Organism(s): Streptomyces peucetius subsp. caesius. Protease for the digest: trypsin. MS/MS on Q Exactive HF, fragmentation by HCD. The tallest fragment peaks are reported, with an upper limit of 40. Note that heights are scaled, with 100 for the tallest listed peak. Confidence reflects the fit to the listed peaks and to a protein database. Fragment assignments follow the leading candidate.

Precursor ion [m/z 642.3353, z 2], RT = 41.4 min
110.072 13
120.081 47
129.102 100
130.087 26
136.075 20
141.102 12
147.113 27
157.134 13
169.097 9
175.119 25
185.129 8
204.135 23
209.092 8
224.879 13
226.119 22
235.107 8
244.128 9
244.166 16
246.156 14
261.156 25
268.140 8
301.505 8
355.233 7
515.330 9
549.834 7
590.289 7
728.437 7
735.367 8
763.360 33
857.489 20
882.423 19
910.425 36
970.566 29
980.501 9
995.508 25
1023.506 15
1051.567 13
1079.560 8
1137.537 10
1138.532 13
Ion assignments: y1 +K (147.113), y2 +N (261.156), y8 (980.501), b6 (763.360), b7 +F (910.425), b8 +L (1023.506), b9 +N (1137.537), y1-H2O (129.102), y1-NH3 (130.087), y2-NH3 (244.128), a8 (995.508), F immonium (120.081), b9 isotope (1138.532)
Candidate: RFQEMAFLNK 99%
Modifications: none | Theoretical neutral mass: 1282.6492 Da | Organism: Streptomyces peucetius | Order not fixed by the main ion series: R1-F2, Q3-A6